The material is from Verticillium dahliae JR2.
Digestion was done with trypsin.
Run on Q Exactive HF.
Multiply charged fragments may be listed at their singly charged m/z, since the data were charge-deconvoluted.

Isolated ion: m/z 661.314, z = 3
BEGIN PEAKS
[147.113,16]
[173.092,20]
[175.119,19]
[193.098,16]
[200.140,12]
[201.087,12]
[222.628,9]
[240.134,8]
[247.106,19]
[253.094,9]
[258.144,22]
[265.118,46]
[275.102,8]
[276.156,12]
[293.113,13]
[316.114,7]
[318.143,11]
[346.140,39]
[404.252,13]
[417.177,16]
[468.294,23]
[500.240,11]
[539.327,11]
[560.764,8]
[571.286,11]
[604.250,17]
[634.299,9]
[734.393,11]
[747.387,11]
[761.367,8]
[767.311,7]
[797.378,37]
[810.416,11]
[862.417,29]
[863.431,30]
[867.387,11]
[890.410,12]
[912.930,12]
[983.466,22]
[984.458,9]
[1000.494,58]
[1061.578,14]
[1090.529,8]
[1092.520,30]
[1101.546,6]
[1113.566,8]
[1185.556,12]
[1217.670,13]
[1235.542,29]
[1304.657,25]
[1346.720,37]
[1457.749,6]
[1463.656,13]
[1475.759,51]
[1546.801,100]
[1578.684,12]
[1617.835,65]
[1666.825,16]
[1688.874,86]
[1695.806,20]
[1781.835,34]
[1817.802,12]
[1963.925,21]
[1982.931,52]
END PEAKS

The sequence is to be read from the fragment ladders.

The neutral mass calculated from the precursor m/z 661.314 and charge 3+ is 1980.920 Da.

For the y series, read from the C-terminus and start from water plus a proton (19.018):
y1 147.113: +128.095 = K
y2 276.156: +129.043 = E
y3 404.252: +128.096 = K
y5 634.299: +230.047 = tentatively D + D
y6 747.387: +113.088 = L/I
y7 862.417: +115.030 = D
y9 1185.556: +323.139 = possibly H + W
y 1666.825: +481.269 = unidentified residues
y 1781.835: +115.010 = D
Beyond the last y ion, up to the whole peptide (MH+): 200.09 = possibly A + E

b fragments, read from the N-terminus, starting with one proton (1.007):
b2 201.087: +200.080 = possibly A + E
b3 316.114: +115.027 = D
b5 571.286: +255.172 = possibly R + V
b7 797.378: +226.092 = possibly E + P
b8 983.466: +186.088 = W
b10 1235.542: +252.076 = possibly D + H
b12 1463.656: +228.114 = possibly D + L/I, or E + V
b13 1578.684: +115.028 = D
What remains between the final b ion and the whole peptide (MH+, less water)? 385.23 = unidentified residues

The complement of y 862.417 lies 137.05 from b 983.466: H
The complement of y 634.299 lies 115.02 from b 1463.656: D

Sequence with mass gaps: [gap 200.080]D[gap 255.172][gap 226.092]WHDLDDKEK. L is written for L/I.

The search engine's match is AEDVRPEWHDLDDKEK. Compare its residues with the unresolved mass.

AE accounts for the 200.080 gap (calc. 200.080).
VR accounts for the 255.172 gap (calc. 255.170).
PE accounts for the 226.092 gap (calc. 226.095).
The whole peptide comes to 1980.918 Da, against 1980.920 measured.

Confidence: 99%
Fragment matches:
147.113	y1
173.092	a2
201.087	b2
258.144	y2-H2O
276.156	y2
316.114	b3
404.252	y3
500.240	y8 2+
560.764	b9 2+
571.286	b5
634.299	y5
747.387	y6
797.378	b7
862.417	y7
983.466	b8
1185.556	y9
1235.542	b10
1463.656	b12
1578.684	b13
1666.825	y13
1781.835	y14
1817.802	b15-H2O